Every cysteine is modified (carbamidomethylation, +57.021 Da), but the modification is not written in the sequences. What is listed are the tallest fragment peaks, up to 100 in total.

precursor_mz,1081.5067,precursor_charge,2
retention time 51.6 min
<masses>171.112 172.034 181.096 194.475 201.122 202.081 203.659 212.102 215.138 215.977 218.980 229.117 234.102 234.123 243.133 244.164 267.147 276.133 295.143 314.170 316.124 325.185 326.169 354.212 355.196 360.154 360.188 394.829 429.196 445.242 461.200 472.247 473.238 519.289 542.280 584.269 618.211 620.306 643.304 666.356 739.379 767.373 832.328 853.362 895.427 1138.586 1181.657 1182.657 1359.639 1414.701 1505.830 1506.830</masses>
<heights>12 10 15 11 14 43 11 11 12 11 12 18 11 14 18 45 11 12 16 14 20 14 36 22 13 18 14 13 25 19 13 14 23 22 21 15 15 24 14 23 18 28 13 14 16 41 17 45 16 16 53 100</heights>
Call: SNNFDGLEFPDLFFFQPK
Chance of being right: 90%
Modifications: none
Elemental formula: C104H140N22O29
Mass error: -7.8 ppm
Bonds covered: 7 of 17
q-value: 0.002
Residues the ladder does not order: S1-N2, F4-L7, E8-F9, P10-F13, F15-Q16, P17-K18
Matched peaks:
244.164: y2
202.081: b2
1138.586: y9
326.169: internal PDL
767.373: internal PDLFFF
620.306: internal PDLFF
473.238: internal FPDL
666.356: y5
354.212: y3-H2O
519.289: y4
316.124: b3
360.154: internal FPD
1414.701: y11
618.211: b6-NH3
355.196: y3-NH3

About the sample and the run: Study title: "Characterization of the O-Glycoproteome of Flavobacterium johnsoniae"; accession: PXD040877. The analysed material came from Flavobacterium johnsoniae UW101. Conditions of this sample: strain: UW101; material: soluble fraction; extract: SDS-PAGE gel bands, trypsin digest. The protease here was trypsin. The instrument was Orbitrap Fusion Lumos.